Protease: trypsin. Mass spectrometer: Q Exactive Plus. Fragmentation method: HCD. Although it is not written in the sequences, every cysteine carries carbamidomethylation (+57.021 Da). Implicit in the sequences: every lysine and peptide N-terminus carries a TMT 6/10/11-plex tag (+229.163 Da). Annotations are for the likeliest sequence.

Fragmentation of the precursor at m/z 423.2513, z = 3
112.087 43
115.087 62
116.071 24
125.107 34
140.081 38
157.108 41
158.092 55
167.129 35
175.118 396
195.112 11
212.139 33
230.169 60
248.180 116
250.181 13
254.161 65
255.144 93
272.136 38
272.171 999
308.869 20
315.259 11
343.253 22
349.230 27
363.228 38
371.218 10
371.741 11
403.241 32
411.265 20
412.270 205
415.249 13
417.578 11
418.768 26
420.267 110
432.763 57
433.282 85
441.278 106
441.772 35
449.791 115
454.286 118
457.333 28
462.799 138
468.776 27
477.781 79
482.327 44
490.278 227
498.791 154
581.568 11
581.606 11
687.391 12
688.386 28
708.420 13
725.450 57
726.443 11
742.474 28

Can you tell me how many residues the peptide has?
Peptide length = 8 residues.

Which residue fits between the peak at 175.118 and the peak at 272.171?
Difference 97.053, in line with proline (P) (residue mass 97.053).

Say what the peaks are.
175.118,y1
272.171,y2
343.253,b1
250.181,b2++
725.450,b4
363.228,b4++
441.278,b5++
498.791,b6++
157.108,y1-H2O
158.092,y1-NH3
254.161,y2-H2O
255.144,y2-NH3
482.327,b2-NH3
708.420,b4-NH3
432.763,b5-NH3++
490.278,b6-NH3++
315.259,a1
417.578,precursor-NH3+++
272.136,internal RD
112.087,Imm-R-NH3
230.169,cleaved tag

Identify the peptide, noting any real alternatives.
LRPERDPR
Estimated confidence: 99%

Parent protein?
Transcription intermediary factor 1-beta (Trim28, Q62318), residues 73 to 80.

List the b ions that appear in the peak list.
b1, b2, b4, b5 and b6.

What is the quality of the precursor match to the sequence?
m/z calculated: 423.2526. Resulting error: -3.1 ppm.

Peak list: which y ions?
y1 and y2.